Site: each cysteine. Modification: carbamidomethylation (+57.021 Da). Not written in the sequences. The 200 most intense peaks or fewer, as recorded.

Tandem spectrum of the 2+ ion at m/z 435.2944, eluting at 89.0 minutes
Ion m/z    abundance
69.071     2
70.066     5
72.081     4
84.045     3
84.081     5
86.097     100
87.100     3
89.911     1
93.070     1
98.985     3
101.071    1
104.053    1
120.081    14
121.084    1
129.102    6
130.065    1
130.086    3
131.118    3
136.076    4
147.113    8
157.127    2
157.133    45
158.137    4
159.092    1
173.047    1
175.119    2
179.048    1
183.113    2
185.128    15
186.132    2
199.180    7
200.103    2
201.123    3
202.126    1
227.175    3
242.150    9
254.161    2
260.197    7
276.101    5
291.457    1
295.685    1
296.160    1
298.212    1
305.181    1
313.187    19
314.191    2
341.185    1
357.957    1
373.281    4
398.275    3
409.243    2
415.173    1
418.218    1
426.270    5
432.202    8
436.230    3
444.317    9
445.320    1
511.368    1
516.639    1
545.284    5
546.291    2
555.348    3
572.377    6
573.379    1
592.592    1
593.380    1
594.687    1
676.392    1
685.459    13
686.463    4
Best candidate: LALQLALK, secure
Molecular formula: C41H76N10O10 | Calculated monoisotopic mass: 868.5746 Da | Mass error: -0.4 ppm | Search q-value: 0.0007 | Precursor neutral mass: 868.574 Da | Order not fixed by the main ion series: L1-A2, L5-A6
Marked peaks: 147.113 [y_1], 260.197 [y_2], 444.317 [y_4], 572.377 [y_5], 685.459 [y_6], 185.128 [b_2], 298.212 [b_3], 426.270 [b_4], 129.102 [y_1-18], 130.086 [y_1-17], 555.348 [y_5-17], 409.243 [b_4-17], 157.133 [a_2], 398.275 [a_4], 242.150 [int LQ], 313.187 [int ALQ], 84.045 [immonium Q-17], 84.081 [immonium K-17], 86.097 [immonium L/I], 101.071 [immonium Q], 87.100 [immonium L/I iso1], 158.137 [a_2 iso1], 186.132 [b_2 iso1], 314.191 [int ALQ iso1], 445.320 [y_4 iso1], 573.379 [y_5 iso1], 686.463 [y_6 iso1]

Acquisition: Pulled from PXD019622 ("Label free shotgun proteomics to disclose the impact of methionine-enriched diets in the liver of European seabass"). The biological source of the sample is Dicentrarchus labrax. Sample conditions: material: liver; time: 85 days of feeding. Cleaved with trypsin. Acquisition was done on Q Exactive.